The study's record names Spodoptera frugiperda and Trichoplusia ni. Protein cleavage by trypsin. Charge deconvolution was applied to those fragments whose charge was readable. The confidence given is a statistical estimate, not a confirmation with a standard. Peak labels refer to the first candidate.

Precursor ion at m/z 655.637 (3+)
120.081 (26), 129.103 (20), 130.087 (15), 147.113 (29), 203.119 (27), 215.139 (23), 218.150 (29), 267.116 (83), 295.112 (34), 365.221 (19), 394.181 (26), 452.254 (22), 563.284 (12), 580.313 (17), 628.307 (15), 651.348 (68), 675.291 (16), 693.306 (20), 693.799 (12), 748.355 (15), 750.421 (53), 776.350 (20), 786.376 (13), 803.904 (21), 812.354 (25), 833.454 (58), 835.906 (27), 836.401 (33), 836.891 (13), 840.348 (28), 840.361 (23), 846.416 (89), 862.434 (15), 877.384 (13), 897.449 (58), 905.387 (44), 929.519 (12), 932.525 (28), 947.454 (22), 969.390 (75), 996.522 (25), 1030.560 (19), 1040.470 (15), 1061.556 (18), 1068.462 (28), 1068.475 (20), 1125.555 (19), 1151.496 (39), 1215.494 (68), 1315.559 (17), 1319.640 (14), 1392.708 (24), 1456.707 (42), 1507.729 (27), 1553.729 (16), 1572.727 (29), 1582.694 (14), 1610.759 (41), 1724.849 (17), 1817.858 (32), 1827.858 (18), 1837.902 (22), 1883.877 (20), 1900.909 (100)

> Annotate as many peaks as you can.
120.081: Imm-F; 129.103: y1-H2O; 130.087: y1-NH3; 147.113: y1; 218.150: y2; 267.116: a2; 295.112: b2; 365.221: y3; 394.181: b3; 452.254: y4; 563.284: y10++; 580.313: y5; 651.348: y6; 693.306: b12++; 750.421: y7; 776.350: b7-CH4SO; 786.376: y14++; 803.904: y15-CH4SO++; 812.354: a7; 833.454: y8-CH4SO; 835.906: y15++; 836.401: y15++ isotope; 840.348: b7; 897.449: y8; 905.387: b8-CH4SO; 932.525: y9-CH4SO; 969.390: b8; 996.522: y9; 1040.470: a9; 1068.462: b9; 1125.555: y10; 1151.496: b10-CH4SO; 1215.494: b10; 1319.640: y12; 1392.708: y13-CH4SO; 1456.707: y13; 1507.729: y14-CH4SO; 1553.729: y14-H2O; 1582.694: b14-H2O; 1817.858: y16

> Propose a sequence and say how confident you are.
1. M[Oxidation]FVDHGHEVM[Oxidation]VAQSFAK (0.99)

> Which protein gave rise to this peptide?
Aspartate aminotransferase (LOC113493187, A0A7E5VEX4, Trichoplusia ni), residues 262 to 278.

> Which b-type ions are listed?
b2, b3, b7, b8, b9, b10 and b12.

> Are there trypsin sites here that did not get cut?
Count: 0.